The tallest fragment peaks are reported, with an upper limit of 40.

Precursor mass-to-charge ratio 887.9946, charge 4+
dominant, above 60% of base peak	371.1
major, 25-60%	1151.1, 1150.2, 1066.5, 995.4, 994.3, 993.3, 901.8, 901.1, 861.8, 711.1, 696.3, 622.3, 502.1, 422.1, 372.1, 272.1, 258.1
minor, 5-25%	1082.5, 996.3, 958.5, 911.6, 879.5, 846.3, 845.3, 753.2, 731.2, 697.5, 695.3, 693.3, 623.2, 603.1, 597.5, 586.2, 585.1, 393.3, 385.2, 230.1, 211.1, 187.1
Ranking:
- TLALALQQVGLAAPAPDPVTAAIISDWLETHIPR, highly likely, 90%
Modified residues: none | Formula: C162H262N42O47 | Precursor error: +2.5 ppm | From protein: AT31531p (Liprin-beta, Q9VU88) | Precursor neutral mass: 3547.949 Da | Stretches of unproven order: T1-G10, L11-A13, P14-A15, P16-P18, T20-H31, P33-R34
Ion assignments: [(1150.2, "y21++"), (258.1, "a3"), (1066.5, "y19++"), (861.8, "y15++"), (711.1, "y19+++ or b7"), (995.4, "b10"), (272.1, "y2"), (911.6, "y16++"), (996.3, "b10 M+1"), (385.2, "y3"), (693.3, "b7-H2O"), (187.1, "a2")]

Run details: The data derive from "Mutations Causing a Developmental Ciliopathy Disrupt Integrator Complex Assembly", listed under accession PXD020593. Species listed for the study: Drosophila melanogaster and Homo sapiens. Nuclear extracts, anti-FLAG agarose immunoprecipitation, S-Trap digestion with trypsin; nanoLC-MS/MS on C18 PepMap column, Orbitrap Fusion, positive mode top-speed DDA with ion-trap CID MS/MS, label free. Recorded for this sample: strain: S2. The proteins had been digested by trypsin. Acquired on Orbitrap Fusion. Fragment masses are of low resolution, good to about 0.5 m/z.